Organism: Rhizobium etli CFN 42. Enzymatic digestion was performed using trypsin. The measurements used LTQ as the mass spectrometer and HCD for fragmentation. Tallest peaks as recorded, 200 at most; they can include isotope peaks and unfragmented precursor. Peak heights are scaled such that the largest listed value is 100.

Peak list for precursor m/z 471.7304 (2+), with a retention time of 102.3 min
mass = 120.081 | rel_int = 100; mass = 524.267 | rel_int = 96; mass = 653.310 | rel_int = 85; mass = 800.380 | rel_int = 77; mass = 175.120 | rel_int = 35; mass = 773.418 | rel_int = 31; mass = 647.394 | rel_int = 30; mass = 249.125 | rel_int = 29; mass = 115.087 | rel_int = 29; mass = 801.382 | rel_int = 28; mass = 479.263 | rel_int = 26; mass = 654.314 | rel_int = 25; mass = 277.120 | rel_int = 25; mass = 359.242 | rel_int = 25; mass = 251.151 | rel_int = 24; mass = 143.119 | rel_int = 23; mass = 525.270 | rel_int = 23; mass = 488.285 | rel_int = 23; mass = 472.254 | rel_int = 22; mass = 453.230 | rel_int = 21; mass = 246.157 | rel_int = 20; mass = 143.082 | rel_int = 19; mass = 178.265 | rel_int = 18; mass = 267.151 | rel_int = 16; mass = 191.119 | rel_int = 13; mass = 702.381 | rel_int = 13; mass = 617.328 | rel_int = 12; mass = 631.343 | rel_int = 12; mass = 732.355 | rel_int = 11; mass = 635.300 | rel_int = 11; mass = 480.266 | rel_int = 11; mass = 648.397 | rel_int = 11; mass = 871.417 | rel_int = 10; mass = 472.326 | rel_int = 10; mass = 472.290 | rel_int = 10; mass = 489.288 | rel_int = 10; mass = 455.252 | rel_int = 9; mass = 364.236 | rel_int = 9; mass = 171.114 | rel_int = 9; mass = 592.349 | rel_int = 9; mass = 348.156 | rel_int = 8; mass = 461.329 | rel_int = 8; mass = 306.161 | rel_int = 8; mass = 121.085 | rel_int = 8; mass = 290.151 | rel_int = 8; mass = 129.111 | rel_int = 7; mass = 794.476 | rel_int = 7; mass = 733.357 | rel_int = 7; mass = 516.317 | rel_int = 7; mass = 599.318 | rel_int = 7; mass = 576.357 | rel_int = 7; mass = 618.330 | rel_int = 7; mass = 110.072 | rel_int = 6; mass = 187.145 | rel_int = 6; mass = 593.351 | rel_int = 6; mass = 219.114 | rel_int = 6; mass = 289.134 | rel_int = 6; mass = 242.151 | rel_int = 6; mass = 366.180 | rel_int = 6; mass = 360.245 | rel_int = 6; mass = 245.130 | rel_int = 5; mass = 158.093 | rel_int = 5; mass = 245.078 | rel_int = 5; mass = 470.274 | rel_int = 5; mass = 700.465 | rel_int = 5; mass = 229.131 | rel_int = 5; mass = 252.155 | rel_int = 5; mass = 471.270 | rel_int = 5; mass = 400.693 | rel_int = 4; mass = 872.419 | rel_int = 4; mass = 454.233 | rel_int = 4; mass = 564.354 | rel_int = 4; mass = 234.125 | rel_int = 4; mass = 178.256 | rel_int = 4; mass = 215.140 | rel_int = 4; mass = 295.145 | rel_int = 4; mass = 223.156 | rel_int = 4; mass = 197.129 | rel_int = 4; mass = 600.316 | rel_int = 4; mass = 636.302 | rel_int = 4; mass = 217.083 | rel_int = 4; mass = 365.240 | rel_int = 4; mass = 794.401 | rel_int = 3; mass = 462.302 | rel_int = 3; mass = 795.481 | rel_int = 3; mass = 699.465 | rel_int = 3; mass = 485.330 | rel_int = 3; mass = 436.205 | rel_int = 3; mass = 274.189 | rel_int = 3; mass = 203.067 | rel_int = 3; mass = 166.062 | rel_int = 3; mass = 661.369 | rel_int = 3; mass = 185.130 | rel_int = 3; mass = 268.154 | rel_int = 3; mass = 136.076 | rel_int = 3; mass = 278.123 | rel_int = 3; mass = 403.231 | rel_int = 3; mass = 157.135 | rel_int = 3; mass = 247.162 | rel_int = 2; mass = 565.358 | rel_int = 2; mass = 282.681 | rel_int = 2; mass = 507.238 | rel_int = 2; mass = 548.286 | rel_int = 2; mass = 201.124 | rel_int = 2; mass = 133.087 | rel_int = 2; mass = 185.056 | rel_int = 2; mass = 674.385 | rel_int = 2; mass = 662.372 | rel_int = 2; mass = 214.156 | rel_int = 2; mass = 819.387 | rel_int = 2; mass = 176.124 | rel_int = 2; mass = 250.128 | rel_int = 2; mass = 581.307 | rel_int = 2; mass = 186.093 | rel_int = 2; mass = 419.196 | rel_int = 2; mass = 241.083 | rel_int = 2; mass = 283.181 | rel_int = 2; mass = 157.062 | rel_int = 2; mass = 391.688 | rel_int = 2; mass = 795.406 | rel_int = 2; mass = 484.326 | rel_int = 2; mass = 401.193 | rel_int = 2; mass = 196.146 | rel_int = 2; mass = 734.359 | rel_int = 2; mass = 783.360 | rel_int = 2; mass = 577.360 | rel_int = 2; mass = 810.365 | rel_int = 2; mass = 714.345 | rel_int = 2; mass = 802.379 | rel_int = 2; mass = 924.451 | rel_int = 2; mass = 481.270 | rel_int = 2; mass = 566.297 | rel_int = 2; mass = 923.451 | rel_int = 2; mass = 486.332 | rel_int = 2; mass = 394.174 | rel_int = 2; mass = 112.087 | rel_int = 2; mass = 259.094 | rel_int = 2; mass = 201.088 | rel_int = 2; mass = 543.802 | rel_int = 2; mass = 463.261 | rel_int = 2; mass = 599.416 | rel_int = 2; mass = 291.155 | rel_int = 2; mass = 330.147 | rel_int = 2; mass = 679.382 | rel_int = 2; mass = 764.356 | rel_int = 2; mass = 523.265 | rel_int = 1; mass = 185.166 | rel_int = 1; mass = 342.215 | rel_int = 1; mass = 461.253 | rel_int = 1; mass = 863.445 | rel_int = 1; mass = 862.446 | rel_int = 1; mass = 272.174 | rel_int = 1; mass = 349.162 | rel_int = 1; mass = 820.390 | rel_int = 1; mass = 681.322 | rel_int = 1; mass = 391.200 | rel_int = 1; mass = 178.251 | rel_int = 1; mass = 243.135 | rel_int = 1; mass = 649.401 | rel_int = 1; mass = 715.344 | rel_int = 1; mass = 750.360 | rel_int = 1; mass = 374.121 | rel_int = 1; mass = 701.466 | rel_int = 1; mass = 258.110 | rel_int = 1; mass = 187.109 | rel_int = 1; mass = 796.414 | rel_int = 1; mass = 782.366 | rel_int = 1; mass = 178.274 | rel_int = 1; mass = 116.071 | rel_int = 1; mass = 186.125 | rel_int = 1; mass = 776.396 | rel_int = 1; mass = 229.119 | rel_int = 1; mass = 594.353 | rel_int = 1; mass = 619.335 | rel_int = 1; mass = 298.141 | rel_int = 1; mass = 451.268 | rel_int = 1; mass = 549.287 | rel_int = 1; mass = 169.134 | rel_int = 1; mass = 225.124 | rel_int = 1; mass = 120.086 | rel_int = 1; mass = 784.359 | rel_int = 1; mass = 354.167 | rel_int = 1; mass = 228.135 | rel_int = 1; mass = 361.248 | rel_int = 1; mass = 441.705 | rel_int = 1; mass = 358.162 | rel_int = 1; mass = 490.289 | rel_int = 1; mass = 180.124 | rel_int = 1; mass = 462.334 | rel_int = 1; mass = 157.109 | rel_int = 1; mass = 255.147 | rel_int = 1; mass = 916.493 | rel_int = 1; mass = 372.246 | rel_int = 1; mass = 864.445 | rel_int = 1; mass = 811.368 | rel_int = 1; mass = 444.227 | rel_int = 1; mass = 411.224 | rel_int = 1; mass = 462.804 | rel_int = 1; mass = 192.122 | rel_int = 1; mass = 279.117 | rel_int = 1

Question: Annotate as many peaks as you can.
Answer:
  175.12 y1
  306.16 y2
  453.23 y3
  524.27 y4
  653.31 y5
  800.38 y6
  400.69 y6^2
  871.42 y7
  143.08 b2
  290.15 b3
  419.20 b4
  157.11 y1-18
  158.09 y1-17
  289.13 y2-17
  507.24 y4-17
  635.30 y5-18
  782.37 y6-18
  783.36 y6-17
  391.69 y6-18^2
  115.09 a2
  391.20 a4
  191.12 int(AF-28)
  201.09 int(EA)
  219.11 int(AF)
  249.13 int(FE-28)
  277.12 int(FE)
  279.12 int(FM)
  330.15 int(AFE-18)
  348.16 int(AFE)
  112.09 imm R-17
  120.08 imm F
  121.09 imm F isotope
  176.12 y1 isotope
  192.12 int(AF-28) isotope
  250.13 int(FE-28) isotope
  278.12 int(FE) isotope
  291.16 b3 isotope
  349.16 int(AFE) isotope
  401.19 y6^2 isotope
  454.23 y3 isotope
  525.27 y4 isotope
  636.30 y5-18 isotope
  654.31 y5 isotope
  784.36 y6-17 isotope
  801.38 y6 isotope
  802.38 y6 2nd isotope
  872.42 y7 isotope

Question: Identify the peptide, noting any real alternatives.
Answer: {"AAFEAFMR": "99%"}
Likely co-fragmented peptide: LHLDISDEELAR/3 at m/z 470.91, with y2 246.16, b2 251.15, y3 359.24, b3 364.24, b4 479.26, y4 488.29, b5 592.35, y5 617.33, b6 679.38, y6 732.36, y7 819.39, b8 923.45